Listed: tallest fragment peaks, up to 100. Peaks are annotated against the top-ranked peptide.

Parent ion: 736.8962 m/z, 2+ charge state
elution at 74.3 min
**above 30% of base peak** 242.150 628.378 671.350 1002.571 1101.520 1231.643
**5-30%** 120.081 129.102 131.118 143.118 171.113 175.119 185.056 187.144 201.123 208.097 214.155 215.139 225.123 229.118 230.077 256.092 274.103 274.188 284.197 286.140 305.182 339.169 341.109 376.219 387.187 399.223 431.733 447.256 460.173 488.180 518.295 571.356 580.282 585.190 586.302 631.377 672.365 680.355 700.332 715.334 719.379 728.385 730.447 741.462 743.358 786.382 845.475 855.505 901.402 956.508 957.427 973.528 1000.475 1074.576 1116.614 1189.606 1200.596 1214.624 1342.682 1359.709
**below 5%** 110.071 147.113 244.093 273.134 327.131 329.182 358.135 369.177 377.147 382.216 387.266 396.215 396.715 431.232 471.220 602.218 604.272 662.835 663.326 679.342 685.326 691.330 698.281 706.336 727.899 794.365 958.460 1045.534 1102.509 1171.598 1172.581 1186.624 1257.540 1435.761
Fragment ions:
175.12	y1 +R
274.19	y2 +V
571.36	y5 +PSL
628.38	y6 +G
741.46	y7 +L
855.51	y8 +N
1002.57	y9 +F
1116.61	y10 +N
1231.64	y11 +D
1359.71	y12 +Q
680.36	y12++
242.15	b2 +IQ
471.22	b4 +DN
1214.62	y11-NH3
1342.68	y12-NH3
671.35	y12-H2O++
225.12	b2-NH3
339.17	b3-H2O
214.16	a2
329.18	a3
728.39	parent-NH3++
143.12	internal-LG-CO
171.11	internal-LG
201.12	internal-SL
230.08	internal-DN
244.09	internal-QD
358.14	internal-QDN
377.15	internal-DNF
120.08	imm. F
Peptide candidates:
#1 IQDNFNLGPSLVR, 0.99
Calculated monoisotopic mass: 1471.7783 Da | Share of listed intensity explained: 47% | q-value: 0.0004

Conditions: The sample was taken from Methylocystis hydrogenophila. The sample: strain: SC2; material: cells. The protein sample was treated with trypsin for digestion. Data acquired on Q Exactive.